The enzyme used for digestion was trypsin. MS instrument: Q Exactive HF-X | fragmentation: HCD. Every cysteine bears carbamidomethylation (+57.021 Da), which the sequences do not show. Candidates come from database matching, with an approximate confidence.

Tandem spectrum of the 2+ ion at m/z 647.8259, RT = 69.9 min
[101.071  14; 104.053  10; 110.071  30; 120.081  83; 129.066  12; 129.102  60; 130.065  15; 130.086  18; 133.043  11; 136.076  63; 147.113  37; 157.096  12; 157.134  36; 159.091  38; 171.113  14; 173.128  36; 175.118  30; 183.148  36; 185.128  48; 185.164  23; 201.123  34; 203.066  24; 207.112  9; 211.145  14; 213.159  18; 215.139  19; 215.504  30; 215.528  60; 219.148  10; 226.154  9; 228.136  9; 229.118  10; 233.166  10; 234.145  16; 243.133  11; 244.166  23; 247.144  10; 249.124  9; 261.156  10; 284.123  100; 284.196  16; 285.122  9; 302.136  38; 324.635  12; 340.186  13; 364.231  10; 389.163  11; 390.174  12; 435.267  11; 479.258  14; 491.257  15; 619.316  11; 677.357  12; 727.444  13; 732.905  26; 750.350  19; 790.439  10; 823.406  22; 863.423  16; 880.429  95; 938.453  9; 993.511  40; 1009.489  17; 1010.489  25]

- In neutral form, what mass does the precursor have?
  The neutral mass is 1293.637 Da, from (m/z − 1.00728) × 2.

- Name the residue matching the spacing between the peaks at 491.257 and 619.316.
  The peaks are 128.059 apart, matching glutamine (Q) with residue mass 128.059.

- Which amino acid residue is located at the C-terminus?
  K, that is, lysine.

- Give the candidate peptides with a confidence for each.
  DSVIGGFQWASK - 99%

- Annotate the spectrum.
  b3-H2O at 284.123, y8 at 880.429, immonium F at 120.081, y1-H2O at 129.102, y9 at 993.511, immonium W at 159.091, b3 at 302.136, y1 at 147.113, b2 at 203.066, y7 at 823.406, y1-NH3 at 130.086, y2 at 234.145, y4 at 491.257, immonium Q at 101.071, internal GGFQ at 390.174, y5 at 619.316, internal IGG at 228.136

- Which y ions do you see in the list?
  y1, y2, y4, y5, y7, y8 and y9.

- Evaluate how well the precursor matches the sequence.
  By calculation the m/z is 647.8250, which means an error of +1.5 ppm.